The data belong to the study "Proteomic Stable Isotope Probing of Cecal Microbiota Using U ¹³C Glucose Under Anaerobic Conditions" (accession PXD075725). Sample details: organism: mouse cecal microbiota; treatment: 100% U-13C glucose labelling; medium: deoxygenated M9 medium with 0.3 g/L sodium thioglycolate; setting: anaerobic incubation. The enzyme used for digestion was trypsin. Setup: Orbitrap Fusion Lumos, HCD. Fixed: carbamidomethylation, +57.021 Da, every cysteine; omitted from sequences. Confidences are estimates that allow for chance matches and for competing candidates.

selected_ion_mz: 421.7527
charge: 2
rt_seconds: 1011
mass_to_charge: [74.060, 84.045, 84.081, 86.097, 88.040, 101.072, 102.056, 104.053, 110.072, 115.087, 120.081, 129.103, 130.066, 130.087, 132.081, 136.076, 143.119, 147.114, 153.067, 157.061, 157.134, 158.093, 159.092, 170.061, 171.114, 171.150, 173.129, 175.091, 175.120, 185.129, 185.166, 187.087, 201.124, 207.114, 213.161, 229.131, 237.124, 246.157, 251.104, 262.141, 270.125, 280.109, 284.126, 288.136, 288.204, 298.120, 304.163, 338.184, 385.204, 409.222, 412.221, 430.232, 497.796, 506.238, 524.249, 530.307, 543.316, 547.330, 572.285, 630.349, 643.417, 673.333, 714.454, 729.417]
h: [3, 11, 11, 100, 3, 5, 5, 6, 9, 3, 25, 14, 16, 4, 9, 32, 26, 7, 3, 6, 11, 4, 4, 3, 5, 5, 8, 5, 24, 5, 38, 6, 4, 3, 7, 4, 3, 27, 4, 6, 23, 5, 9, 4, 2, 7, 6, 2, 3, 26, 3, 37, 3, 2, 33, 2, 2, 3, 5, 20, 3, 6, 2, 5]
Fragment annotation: imm. K-NH3 at 84.081, imm. L/I at 86.097, imm. D at 88.040, y1-H2O+ at 129.103, y1-NH3+ at 130.087, y1+ at 147.114, a2+ at 185.166, b2+ at 213.161, y2+ at 262.141, int(PAD) at 284.126, y4-H2O+ at 412.221, y4+ at 430.232, y5+ at 543.316, y6+ at 630.349, y7+ at 729.417
Top candidate: IVSLPADK (confidence 0.99)
Intensity explained: 39%
Backbone bonds with an ion: 6 of 7
Stretches of unproven order: P5-A6